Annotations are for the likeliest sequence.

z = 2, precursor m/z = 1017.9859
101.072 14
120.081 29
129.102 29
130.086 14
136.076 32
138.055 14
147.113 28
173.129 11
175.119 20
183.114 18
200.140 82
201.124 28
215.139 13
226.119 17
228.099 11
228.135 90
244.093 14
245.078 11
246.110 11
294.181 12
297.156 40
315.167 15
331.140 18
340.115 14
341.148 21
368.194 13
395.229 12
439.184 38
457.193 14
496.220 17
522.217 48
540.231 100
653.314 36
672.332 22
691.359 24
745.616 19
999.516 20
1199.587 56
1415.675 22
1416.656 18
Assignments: 120.081 imm. F | 129.102 y1-H2O | 130.086 y1-NH3 | 136.076 imm. Y | 147.113 y1 | 200.140 a2 | 228.099 int. SAS-H2O | 228.135 b2 | 246.110 int. SAS | 294.181 y2 | 297.156 b3-H2O | 315.167 b3 | 368.194 b4-H2O | 395.229 y3 | 457.193 int. PTEE | 672.332 y5 | 1415.675 y12
Ranking:
  NLSASFPTEESSINYTFK | probable
Formula: C91H135N21O32; Monoisotopic mass: 2033.9582 Da; Precursor mass error: -0.5 ppm; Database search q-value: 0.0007

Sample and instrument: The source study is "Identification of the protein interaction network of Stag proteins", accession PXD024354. The material is from Homo sapiens. The study maps chromatin-bound STAG1 (SA1) interaction partners in HCT116 cells with and without acute auxin-induced RAD21 (cohesin) degradation. SA1 immunoprecipitations from untreated, auxin-treated, control siRNA and SA1 siRNA cells, plus IgG mock pulldowns, were compared by label-free quantification in three biological replicates. Digestion: trypsin. Source instrument: Q Exactive. These are deconvoluted peaks, so an ion of higher charge, the precursor included, can appear at its 1+ m/z.